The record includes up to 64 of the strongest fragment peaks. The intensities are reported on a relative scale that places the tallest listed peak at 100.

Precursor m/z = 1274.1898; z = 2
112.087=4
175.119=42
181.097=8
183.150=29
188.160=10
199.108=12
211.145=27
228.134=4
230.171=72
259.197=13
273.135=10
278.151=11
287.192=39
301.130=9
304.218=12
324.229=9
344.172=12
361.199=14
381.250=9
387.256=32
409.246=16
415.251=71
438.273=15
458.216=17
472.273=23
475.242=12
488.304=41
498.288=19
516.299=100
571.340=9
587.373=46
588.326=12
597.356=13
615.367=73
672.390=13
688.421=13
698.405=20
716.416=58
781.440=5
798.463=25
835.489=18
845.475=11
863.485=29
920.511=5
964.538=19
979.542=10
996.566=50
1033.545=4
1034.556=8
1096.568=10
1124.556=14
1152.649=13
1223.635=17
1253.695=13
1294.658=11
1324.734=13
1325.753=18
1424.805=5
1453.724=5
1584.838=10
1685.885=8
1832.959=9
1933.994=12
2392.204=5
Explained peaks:
175.119,y1+
361.199,y2+
475.242,y3+
588.326,y4+
798.463,y6+
996.566,y8+
1152.649,y10+
1253.695,y11+
1324.734,y12+
287.192,b1+
415.251,b2+
516.299,b3+
615.367,b4+
716.416,b5+
863.485,b6+
964.538,b7+
1124.556,b8+
1223.635,b9+
1294.658,b10+
344.172,y2-NH3+
458.216,y3-NH3+
781.440,y6-NH3+
979.542,y8-NH3+
498.288,b3-H2O+
597.356,b4-H2O+
698.405,b5-H2O+
845.475,b6-H2O+
259.197,a1+
387.256,a2+
488.304,a3+
587.373,a4+
688.421,a5+
835.489,a6+
1096.568,a8+
181.097,int PT-H2O
183.150,int PI-CO
199.108,int PT
211.145,int PI
228.134,int IN
273.135,int NW-CO
301.130,int NW
324.229,int PII
409.246,int PTPI
438.273,int PIIN
112.087,R-NH3 immonium
230.171,whole tag
Top candidate: (+229.16)-GQTVTFTC(+57.02)VATGVPTPIINWR (prob. 99%)
Modifications: a TMT 6/10/11-plex tag on the N-terminus and carbamidomethylation on C8; Calculated monoisotopic mass: 2546.3518 Da; Error: +5.2 ppm; Matched intensity: 86%; Bond coverage: 17 of 20; Source protein: Basement membrane-specific heparan sulfate proteoglycan core protein (Hspg2, Q05793); Residues whose order the peaks leave open: G12-V13, P14-T15, P16-I17

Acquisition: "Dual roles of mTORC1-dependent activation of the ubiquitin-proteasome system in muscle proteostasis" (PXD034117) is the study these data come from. In terms of species, the sample is from Mus musculus. Sample conditions: material: skeletal muscle. The proteins underwent trypsin digestion. The data come from Q Exactive HF.